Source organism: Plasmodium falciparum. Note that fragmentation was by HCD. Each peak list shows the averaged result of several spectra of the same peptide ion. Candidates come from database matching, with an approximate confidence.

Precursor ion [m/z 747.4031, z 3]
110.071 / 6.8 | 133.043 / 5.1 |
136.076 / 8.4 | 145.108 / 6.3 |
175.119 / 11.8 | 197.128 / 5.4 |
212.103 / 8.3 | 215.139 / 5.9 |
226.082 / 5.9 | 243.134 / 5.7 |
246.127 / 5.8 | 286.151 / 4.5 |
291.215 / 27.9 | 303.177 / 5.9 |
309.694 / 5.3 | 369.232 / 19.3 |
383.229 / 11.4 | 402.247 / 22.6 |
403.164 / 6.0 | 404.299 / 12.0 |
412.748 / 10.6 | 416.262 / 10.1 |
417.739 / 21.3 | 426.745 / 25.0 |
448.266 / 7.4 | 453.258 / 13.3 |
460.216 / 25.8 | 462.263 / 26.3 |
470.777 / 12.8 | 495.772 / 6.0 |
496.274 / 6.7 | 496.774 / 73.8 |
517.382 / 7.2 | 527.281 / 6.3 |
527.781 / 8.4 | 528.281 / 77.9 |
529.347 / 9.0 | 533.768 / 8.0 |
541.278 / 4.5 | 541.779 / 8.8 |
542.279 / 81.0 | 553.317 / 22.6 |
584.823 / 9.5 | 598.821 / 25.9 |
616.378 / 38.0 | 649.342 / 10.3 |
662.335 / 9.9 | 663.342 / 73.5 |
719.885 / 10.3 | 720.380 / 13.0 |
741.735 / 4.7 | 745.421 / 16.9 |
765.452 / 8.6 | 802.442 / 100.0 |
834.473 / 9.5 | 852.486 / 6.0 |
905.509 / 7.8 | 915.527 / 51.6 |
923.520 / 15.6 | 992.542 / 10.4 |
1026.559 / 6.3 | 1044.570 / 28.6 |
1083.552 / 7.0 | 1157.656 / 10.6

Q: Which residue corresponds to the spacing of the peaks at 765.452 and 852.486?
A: The interval measures 87.034 and matches serine (S), residue mass 87.032.

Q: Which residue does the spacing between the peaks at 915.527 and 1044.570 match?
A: The separation is 129.043, consistent with glutamate (E) at residue mass 129.043.

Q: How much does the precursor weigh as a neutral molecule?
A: Computed: 2239.187 Da. Method: (m/z − 1.00728) × 3.

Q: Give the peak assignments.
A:
* 175.119 = y1 +R
* 303.177 = y2 +Q
* 416.262 = y3 +L
* 529.347 = y4 +L
* 616.378 = y5 +S
* 745.421 = y6 +E
* 802.442 = y7 +G
* 915.527 = y8 +L
* 1044.570 = y9 +E
* 1157.656 = y10 +L
* 309.694 = b3 2+ +[iTRAQ4plex]-SK[iTRAQ4plex]N
* 765.452 = b4 +F
* 383.229 = b4 2+
* 852.486 = b5 +S
* 426.745 = b5 2+
* 923.520 = b6 +A
* 462.263 = b6 2+
* 1083.552 = b7 +C[Carbamidomethyl]
* 542.279 = b7 2+
* 598.821 = b8 2+ +L
* 663.342 = b9 2+ +E
* 719.885 = b10 2+ +L
* 286.151 = y2-NH3
* 1026.559 = y9-H2O
* 834.473 = b5-H2O
* 417.739 = b5-H2O 2+
* 905.509 = b6-H2O
* 453.258 = b6-H2O 2+
* 533.768 = b7-NH3 2+
* 741.735 = parent-NH3 3+
* 215.139 = LE-CO internal
* 243.134 = LE internal
* 403.164 = C[Carbamidomethyl]LE internal
* 133.043 = imm. C(cam)
* 145.108 = whole tag
* 720.380 = b10 2+ M+1

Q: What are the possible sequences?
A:
1) [iTRAQ4plex]-SK[iTRAQ4plex]NFSAC[Carbamidomethyl]LELGESLLQR 99%

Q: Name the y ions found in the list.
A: y1, y2, y3, y4, y5, y6, y7, y8, y9 and y10.

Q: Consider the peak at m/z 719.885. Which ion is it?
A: The annotation at m/z 719.885 is b10 2+, which stands for the first 10 residues (SKNFSACLEL), charge 2+.

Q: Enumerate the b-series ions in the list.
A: b3, b4, b5, b6, b7, b8, b9 and b10.